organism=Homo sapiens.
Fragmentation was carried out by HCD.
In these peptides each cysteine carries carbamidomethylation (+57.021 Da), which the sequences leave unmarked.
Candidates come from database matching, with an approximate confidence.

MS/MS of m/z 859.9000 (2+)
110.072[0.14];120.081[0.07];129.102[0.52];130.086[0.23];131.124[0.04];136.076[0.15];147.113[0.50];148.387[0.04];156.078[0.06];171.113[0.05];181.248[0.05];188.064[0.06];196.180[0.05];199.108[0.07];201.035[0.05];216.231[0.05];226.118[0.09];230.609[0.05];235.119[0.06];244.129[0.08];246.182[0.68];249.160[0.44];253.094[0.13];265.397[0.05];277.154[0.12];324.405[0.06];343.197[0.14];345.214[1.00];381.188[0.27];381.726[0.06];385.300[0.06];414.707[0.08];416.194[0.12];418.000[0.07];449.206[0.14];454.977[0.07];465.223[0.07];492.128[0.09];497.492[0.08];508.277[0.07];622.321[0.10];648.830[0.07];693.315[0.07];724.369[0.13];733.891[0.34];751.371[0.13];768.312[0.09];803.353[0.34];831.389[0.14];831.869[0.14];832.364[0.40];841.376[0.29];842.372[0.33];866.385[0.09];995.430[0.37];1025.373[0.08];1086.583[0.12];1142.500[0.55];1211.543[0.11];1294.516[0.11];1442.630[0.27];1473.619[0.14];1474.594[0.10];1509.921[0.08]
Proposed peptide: IYGDKFEDENFDVK
Match confidence: 99%
PTMs: none | Formula: C78H111N17O27 | Calculated monoisotopic mass: 1717.7835 Da | Error: +1.1 ppm | Share of listed intensity explained: 49% | Cleavages seen: 12 of 13 | Protein match: E3 SUMO-protein ligase RanBP2 (RANBP2, P49792) | Position in protein: 3138-3151 | Neutral mass: 1717.785 Da | Residues the ladder does not order: F11-D12
Fragment assignments: 120.081 Imm-F, 129.102 y1-H2O, 130.086 y1-NH3, 136.076 Imm-Y, 147.113 y1, 244.129 int(DK), 246.182 y2, 249.160 a2, 277.154 b2, 343.197 y3-H2O, 449.206 b4, 508.277 y4, 622.321 y5, 693.315 y11++, 724.369 b6, 751.371 y6, 803.353 y13++, 866.385 y7, 995.430 y8, 1142.500 y9, 1442.630 y12, 1473.619 b12